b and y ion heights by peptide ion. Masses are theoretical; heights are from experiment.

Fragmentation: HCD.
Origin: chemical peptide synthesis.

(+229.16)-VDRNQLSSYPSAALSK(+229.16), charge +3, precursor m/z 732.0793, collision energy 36
- 288.6996, 1 [y3^2]
- 300.6870, 7 [b3^2]
- 329.2386, 6 [b1]
- 357.7084, 13 [b4^2]
- 376.2757, 40 [y1]
- 421.7377, 13 [b5^2]
- 444.2656, 16 [b2]
- 451.7791, 17 [y7^2]
- 463.3078, 100 [y2]
- 478.2798, 10 [b6^2]
- 521.7958, 21 [b7^2]
- 533.3107, 3 [y8^2]
- 565.3118, 56 [b8^2]
- 576.3918, 52 [y3]
- 600.3667, 2 [b3]
- 646.8434, 42 [b9^2]
- 647.4290, 37 [y4]
- 695.3698, 9 [b10^2]
- 714.4096, 2 [b4]
- 718.4661, 22 [y5]
- 738.8859, 22 [b11^2]
- 774.4044, 18 [b12^2]
- 805.4981, 26 [y6]
- 809.9230, 16 [b13^2]
- 842.4682, 2 [b5]
- 866.4650, 4 [b14^2]
- 875.9861, 4 [y14^2]
- 902.5508, 44 [y7]
- 909.9810, 2 [b15^2]
- 933.4996, 1 [y15^2]
- 955.5522, 1 [b6]
- 1042.5842, 2 [b7]
- 1065.6141, 2 [y8]
- 1129.6163, 7 [b8]
- 1152.6462, 1 [y9]
- 1239.6782, 1 [y10]
- 1292.6797, 6 [b9]

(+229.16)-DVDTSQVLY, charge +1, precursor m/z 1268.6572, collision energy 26
- 345.1971, 6 [b1]
- 444.2656, 7 [b2]
- 559.2925, 30 [b3]
- 660.3402, 13 [b4]
- 747.3722, 15 [b5]
- 875.4308, 60 [b6]
- 974.4992, 100 [b7]
- 1087.5833, 81 [b8]

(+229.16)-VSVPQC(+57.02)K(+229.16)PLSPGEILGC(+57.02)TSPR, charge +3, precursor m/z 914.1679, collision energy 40
- 175.1190, 22 [y1]
- 272.1717, 15 [y2]
- 329.2386, 47 [b1]
- 359.2037, 8 [y3]
- 416.2707, 100 [b2]
- 460.2514, 4 [y4]
- 515.3391, 53 [b3]
- 612.3918, 1 [b4]
- 620.2820, 3 [y5]
- 629.3731, 26 [b7^2]
- 677.3035, 11 [y6]
- 677.8995, 3 [b8^2]
- 734.4415, 8 [b9^2]
- 740.4504, 8 [b5]
- 777.9575, 11 [b10^2]
- 790.3876, 11 [y7]
- 854.9946, 2 [b12^2]
- 900.4811, 5 [b6]
- 903.4717, 15 [y8]
- 919.5159, 13 [b13^2]
- 921.0112, 2 [y15^2]
- 976.0580, 2 [b14^2]
- 1001.0266, 2 [y16^2]
- 1032.5143, 3 [y9]
- 1089.5358, 7 [y10]
- 1113.5823, 12 [y18^2]
- 1186.5885, 35 [y11]
- 1273.6205, 14 [y12]
- 1283.6923, 1 [b20^2]
- 1386.7046, 5 [y13]
- 1483.7573, 33 [y14]

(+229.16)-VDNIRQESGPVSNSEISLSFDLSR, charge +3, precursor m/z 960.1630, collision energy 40
- 175.1190, 44 [y1]
- 262.1510, 11 [y2]
- 329.2386, 17 [b1]
- 375.2350, 100 [y3]
- 414.2505, 11 [b5^2]
- 419.2269, 2 [y7^2]
- 444.2656, 42 [b2]
- 478.2798, 4 [b6^2]
- 490.2620, 11 [y4]
- 542.8011, 12 [b7^2]
- 558.3085, 28 [b3]
- 586.3171, 7 [b8^2]
- 614.8278, 24 [b9^2]
- 637.3304, 11 [y5]
- 663.3542, 23 [b10^2]
- 671.3926, 21 [b4]
- 712.8884, 29 [b11^2]
- 724.3624, 27 [y6]
- 756.4044, 16 [b12^2]
- 813.4258, 28 [b13^2]
- 827.4937, 5 [b5]
- 837.4465, 19 [y7]
- 856.9419, 21 [b14^2]
- 921.4632, 62 [b15^2]
- 924.4785, 51 [y8]
- 978.0052, 10 [b16^2]
- 1021.5212, 13 [b17^2]
- 1037.5626, 34 [y9]
- 1078.0632, 3 [b18^2]
- 1084.5948, 6 [b7]
- 1104.5482, 3 [y20^2]
- 1121.5792, 3 [b19^2]
- 1161.0902, 2 [y21^2]
- 1166.6052, 13 [y10]
- 1171.6268, 3 [b8]
- 1218.1117, 20 [y22^2]
- 1228.6483, 9 [b9]
- 1252.6270, 6 [b21^2]
- 1253.6372, 21 [y11]
- 1275.6251, 5 [y23^2]
- 1352.6851, 10 [b23^2]
- 1367.6802, 10 [y12]
- 1454.7122, 22 [y13]
- 1553.7805, 3 [y14]
- 1650.8334, 3 [y15]
- 1707.8549, 3 [y16]
- 1794.8868, 4 [y17]

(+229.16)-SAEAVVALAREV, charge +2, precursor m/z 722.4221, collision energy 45
- 118.0863, 3 [y1]
- 317.2022, 30 [b1]
- 388.2393, 17 [b2]
- 403.2299, 7 [y3]
- 474.2671, 6 [y4]
- 517.2819, 45 [b3]
- 588.3190, 83 [b4]
- 599.3613, 3 [b10^2]
- 658.3882, 13 [y6]
- 687.3875, 100 [b5]
- 757.4567, 13 [y7]
- 786.4559, 43 [b6]
- 856.5251, 5 [y8]
- 857.4930, 35 [b7]
- 927.5622, 17 [y9]
- 970.5771, 3 [b8]
- 1041.6141, 3 [b9]
- 1056.6047, 6 [y10]
- 1127.6418, 8 [y11]

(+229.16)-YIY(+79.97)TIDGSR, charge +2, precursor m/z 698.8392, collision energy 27
- 175.1190, 11 [y1]
- 262.1510, 3 [y2]
- 319.1725, 100 [y3]
- 393.2336, 12 [b1]
- 434.1994, 6 [y4]
- 506.3176, 6 [b2]
- 648.3311, 1 [y6]
- 749.3473, 3 [b3]
- 850.3950, 3 [b4]
- 963.4790, 5 [b5]
- 1004.4448, 7 [y8]
- 1078.5060, 49 [b6]
- 1135.5275, 3 [b7]
- 1222.5594, 2 [b8]

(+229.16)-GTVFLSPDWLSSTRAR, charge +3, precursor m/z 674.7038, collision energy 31
- 175.1190, 13 [y1]
- 246.1561, 3 [y2]
- 287.1917, 2 [b1]
- 295.6721, 2 [y5^2]
- 339.1881, 4 [y6^2]
- 388.2393, 3 [b2]
- 395.7301, 2 [y7^2]
- 402.2572, 1 [y3]
- 487.3078, 10 [b3]
- 488.7698, 100 [y8^2]
- 503.3049, 2 [y4]
- 590.3369, 3 [y5]
- 594.8096, 17 [y10^2]
- 634.3762, 25 [b4]
- 677.3689, 13 [y6]
- 694.8677, 3 [y12^2]
- 747.4603, 21 [b5]
- 768.4019, 5 [y13^2]
- 790.4530, 5 [y7]
- 817.9361, 4 [y14^2]
- 834.4922, 31 [b6]
- 868.4600, 4 [y15^2]
- 888.9777, 7 [b14^2]
- 924.4963, 12 [b15^2]
- 976.5323, 5 [y8]
- 1046.5720, 53 [b8]
- 1091.5592, 2 [y9]
- 1188.6119, 5 [y10]
- 1232.6512, 4 [b9]

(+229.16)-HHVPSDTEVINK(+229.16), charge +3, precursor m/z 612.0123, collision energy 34
- 252.6477, 12 [b2^2]
- 302.1819, 11 [b3^2]
- 350.7083, 2 [b4^2]
- 367.2291, 19 [b1]
- 376.2757, 23 [y1]
- 394.2242, 3 [b5^2]
- 451.7377, 16 [b6^2]
- 490.3187, 90 [y2]
- 504.2880, 58 [b2]
- 566.7828, 68 [b8^2]
- 603.3564, 100 [b3]
- 616.3171, 30 [b9^2]
- 665.8744, 1 [y10^2]
- 672.8591, 1 [b10^2]
- 702.4711, 31 [y4]
- 831.5137, 10 [y5]
- 902.4682, 4 [b6]
- 932.5614, 6 [y6]
- 1047.5884, 3 [y7]
- 1132.5585, 5 [b8]
- 1134.6204, 3 [y8]
- 1231.6731, 7 [y9]

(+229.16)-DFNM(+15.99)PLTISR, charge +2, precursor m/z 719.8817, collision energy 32
- 175.1190, 94 [y1]
- 262.1510, 20 [y2]
- 295.1870, 3 [y5^2]
- 345.1971, 100 [b1]
- 375.2350, 14 [y3]
- 476.2827, 15 [y4]
- 492.2656, 45 [b2]
- 606.3085, 77 [b3]
- 686.4196, 73 [y6]
- 753.3439, 56 [b4]
- 833.4550, 3 [y7]
- 947.4979, 8 [y8]
- 963.4807, 11 [b6]
- 1064.5284, 12 [b7]
- 1094.5663, 12 [y9]
- 1177.6124, 7 [b8]
- 1264.6445, 8 [b9]